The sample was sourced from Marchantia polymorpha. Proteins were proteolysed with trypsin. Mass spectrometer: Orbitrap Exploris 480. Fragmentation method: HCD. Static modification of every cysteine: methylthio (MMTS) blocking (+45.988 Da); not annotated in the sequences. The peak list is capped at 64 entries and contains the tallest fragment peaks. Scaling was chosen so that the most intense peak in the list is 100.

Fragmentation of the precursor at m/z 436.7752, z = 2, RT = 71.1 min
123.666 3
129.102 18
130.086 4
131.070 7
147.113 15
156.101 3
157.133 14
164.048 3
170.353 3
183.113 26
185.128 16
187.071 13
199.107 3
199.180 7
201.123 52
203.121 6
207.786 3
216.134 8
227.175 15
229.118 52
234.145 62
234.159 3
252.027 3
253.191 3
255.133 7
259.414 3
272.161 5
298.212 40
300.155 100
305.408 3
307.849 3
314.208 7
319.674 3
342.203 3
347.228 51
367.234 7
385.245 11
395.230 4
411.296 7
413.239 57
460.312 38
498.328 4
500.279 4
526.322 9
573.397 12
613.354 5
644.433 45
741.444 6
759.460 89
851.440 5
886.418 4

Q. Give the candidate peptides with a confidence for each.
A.
* IDALLLSK: 99%

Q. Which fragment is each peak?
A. 300.155 (b3), 759.460 (y7), 234.145 (y2), 413.239 (b4), 229.118 (b2), 201.123 (a2), 347.228 (y3), 644.433 (y6), 298.212 (int(ALL)), 460.312 (y4), 129.102 (y1-18), 185.128 (int(AL)), 227.175 (int(LL)), 147.113 (y1), 157.133 (int(AL-28)), 187.071 (int(DA)), 573.397 (y5), 385.245 (a4), 526.322 (b5), 216.134 (y2-18), 199.180 (int(LL-28)), 411.296 (int(ALLL)), 314.208 (y6-17^2), 741.444 (y7-18), 272.161 (a3), 130.086 (y1-17), 498.328 (a5), 395.230 (b4-18)

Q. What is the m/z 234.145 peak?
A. m/z 234.145 is labelled y2, which refers to the last 2 residues (SK), charge 1+.

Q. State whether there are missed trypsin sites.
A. Zero.